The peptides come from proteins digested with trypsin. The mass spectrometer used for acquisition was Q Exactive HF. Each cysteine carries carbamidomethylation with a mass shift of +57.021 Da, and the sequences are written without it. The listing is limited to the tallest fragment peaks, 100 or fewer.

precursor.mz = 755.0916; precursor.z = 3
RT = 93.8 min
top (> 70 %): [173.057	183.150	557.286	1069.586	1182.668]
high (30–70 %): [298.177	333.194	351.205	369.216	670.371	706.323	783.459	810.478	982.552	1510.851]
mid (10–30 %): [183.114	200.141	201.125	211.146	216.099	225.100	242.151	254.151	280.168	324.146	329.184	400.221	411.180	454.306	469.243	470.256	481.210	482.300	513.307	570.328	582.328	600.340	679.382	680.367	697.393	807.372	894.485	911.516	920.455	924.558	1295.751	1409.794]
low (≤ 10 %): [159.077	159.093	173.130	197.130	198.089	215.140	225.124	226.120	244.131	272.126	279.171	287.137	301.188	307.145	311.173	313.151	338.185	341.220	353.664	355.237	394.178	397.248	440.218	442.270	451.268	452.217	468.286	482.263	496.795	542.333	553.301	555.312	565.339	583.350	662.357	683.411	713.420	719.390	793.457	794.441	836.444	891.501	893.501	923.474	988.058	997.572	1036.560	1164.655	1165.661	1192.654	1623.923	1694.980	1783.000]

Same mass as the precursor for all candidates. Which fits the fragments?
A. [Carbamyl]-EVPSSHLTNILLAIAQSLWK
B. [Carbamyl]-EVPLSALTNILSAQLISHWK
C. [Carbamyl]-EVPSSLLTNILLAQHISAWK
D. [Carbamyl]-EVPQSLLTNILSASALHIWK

[Carbamyl]-EVPLSALTNILSAQLISHWK, labeled B. Matching b and y ions: 3 for A, 18 for B, 4 for C and 3 for D.

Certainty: 90%
Peak assignments:
imm W	159.09
b1+	173.06
a2+	244.13
b2+	272.13
internal-PLS-H2O	280.17
internal-SAQ	287.14
internal-PLS	298.18
internal-LTN-H2O	311.17
internal-LTN	329.18
y2+	333.19
internal-ISH	338.19
internal-NIL	341.22
internal-QLI	355.24
internal-PLSA	369.22
internal-VPLS	397.25
internal-ALTN	400.22
internal-SHW	411.18
internal-LTNI	442.27
internal-LISH	451.27
y3+	470.26
b4+	482.26
internal-PLSAL	482.30
y4+	557.29
internal-PLSALT	583.35
y5+	670.37
y6+	783.46
y16++	891.50
y7-H2O+	893.50
y7-NH3+	894.49
y7+	911.52
y8+	982.55
y18-NH3++	988.06
y9+	1069.59
y10-H2O+	1164.66
y10-H2O+ isotope	1165.66
y10+	1182.67
y11+	1295.75
y12+	1409.79
y13+	1510.85
y14+	1623.92
y15+	1694.98